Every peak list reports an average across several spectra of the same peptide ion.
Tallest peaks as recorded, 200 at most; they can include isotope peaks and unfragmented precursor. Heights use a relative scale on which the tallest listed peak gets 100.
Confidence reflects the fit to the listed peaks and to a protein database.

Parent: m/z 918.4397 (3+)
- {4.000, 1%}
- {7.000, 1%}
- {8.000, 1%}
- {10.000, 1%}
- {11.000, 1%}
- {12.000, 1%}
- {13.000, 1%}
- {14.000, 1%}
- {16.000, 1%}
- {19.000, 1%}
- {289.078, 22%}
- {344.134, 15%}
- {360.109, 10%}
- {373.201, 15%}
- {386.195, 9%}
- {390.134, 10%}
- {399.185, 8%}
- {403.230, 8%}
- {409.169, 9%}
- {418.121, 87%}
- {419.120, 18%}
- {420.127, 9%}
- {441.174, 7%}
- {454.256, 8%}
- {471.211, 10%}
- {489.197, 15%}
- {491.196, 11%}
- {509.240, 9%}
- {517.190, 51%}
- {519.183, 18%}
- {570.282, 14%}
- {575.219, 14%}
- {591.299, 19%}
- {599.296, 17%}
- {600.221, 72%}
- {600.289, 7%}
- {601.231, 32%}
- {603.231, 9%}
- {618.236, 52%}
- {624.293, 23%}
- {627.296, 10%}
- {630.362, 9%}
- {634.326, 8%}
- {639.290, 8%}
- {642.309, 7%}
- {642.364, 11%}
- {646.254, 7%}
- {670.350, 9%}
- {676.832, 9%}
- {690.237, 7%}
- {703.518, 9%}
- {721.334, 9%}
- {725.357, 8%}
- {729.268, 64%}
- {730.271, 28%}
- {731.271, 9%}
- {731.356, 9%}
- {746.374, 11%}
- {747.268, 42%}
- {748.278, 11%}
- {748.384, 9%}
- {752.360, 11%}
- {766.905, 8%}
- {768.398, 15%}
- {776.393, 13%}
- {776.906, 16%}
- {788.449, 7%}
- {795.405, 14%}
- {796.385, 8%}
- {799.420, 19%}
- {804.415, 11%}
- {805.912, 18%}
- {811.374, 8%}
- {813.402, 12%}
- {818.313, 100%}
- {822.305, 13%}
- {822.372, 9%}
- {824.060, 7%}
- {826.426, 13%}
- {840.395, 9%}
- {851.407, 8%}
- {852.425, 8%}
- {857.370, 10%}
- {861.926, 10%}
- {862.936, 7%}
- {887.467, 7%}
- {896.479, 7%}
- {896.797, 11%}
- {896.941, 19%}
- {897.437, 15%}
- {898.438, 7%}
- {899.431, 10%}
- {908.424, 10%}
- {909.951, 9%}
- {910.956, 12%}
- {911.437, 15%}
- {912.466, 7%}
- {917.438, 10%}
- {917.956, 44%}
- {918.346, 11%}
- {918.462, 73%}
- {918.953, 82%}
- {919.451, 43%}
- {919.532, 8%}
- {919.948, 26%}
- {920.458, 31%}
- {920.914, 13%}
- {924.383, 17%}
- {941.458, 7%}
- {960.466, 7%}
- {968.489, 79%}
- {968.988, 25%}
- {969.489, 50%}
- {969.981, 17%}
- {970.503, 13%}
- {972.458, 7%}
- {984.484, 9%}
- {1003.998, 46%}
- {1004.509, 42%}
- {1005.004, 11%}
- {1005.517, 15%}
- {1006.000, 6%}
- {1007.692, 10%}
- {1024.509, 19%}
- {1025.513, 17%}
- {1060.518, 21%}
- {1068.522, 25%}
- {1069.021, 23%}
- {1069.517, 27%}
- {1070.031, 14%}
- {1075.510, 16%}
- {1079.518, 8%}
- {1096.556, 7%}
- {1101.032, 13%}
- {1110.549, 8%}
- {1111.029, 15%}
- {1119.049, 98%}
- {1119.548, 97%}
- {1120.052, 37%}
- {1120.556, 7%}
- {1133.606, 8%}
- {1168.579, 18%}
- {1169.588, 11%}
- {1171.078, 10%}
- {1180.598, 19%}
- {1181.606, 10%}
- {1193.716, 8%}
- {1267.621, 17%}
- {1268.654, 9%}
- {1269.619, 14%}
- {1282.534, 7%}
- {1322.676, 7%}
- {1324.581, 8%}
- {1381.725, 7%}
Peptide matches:
1. [Acetyl]-MDEVTEAVNN[Deamidated]LNISGVGAAGVAGAEGHK (low)
2. [Acetyl]-MDEVTEAVNNLN[Deamidated]ISGVGAAGVAGAEGHK (very low)
3. [Acetyl]-MDEVTEAVN[Deamidated]NLNISGVGAAGVAGAEGHK (very low)
Localization is not certain.
Ions assigned for the first candidate:
768.398,y8
1024.509,y12
1180.598,y14
1267.621,y15
634.326,y15++
804.415,y18++
861.926,y19++
968.489,y21++
1003.998,y22++
1068.522,y23++
1119.049,y24++
1168.579,y25++
289.078,b2
418.121,b3
517.190,b4
618.236,b5
747.268,b6
818.313,b7
795.405,y18-H2O++
909.951,y20-H2O++
1110.549,y24-NH3++
600.221,b5-H2O
729.268,b6-H2O
390.134,a3
489.197,a4
419.120,b3 iso1
420.127,b3 iso2
601.231,b5-H2O iso1
730.271,b6-H2O iso1
731.271,b6-H2O iso2
748.278,b6 iso1
968.988,y21++ iso1
969.489,y21++ iso2
969.981,y21++ iso3
1004.509,y22++ iso1
1005.004,y22++ iso2
1005.517,y22++ iso3
1025.513,y12 iso1
1069.021,y23++ iso1
1069.517,y23++ iso2
1070.031,y23++ iso3
1119.548,y24++ iso1
1120.052,y24++ iso2
1120.556,y24++ iso3
1181.606,y14 iso1

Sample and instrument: This one is from Zea mays. The technique used to fragment the peptides was CID.